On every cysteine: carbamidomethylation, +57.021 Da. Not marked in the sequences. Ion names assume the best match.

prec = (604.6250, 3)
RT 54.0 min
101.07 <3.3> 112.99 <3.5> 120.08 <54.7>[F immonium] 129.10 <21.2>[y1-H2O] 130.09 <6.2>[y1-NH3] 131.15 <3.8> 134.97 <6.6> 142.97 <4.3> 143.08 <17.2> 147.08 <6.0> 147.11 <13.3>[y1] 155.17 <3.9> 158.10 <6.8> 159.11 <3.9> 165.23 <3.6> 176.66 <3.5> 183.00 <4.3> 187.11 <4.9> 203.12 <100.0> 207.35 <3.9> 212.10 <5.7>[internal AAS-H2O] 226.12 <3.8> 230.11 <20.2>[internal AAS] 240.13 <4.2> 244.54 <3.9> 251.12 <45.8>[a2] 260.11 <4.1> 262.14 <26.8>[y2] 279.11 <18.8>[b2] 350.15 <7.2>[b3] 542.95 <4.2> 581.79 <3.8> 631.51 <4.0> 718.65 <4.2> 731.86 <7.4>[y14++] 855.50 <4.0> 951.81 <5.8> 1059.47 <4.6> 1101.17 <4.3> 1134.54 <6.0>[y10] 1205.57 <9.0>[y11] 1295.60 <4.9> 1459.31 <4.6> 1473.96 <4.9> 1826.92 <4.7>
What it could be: {"FMAASVASSNRDEALDK": "strong"}
Modified residues: none
Calculated mass: 1810.8520 Da
Precursor error: +0.7 ppm
Source protein: Phospholipid-transporting ATPase IC (Atp8b1, Q148W0)
Location: 673-689
Taxon: Mus musculus

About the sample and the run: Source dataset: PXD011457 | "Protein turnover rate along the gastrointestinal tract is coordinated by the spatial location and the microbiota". The origin of the sample is Mus musculus. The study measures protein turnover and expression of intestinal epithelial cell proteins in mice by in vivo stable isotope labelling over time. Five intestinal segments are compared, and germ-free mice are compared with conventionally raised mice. Experimental condition: fraction: SAX fraction pH 11. Protease used: trypsin. Tandem mass spectra were obtained by HCD.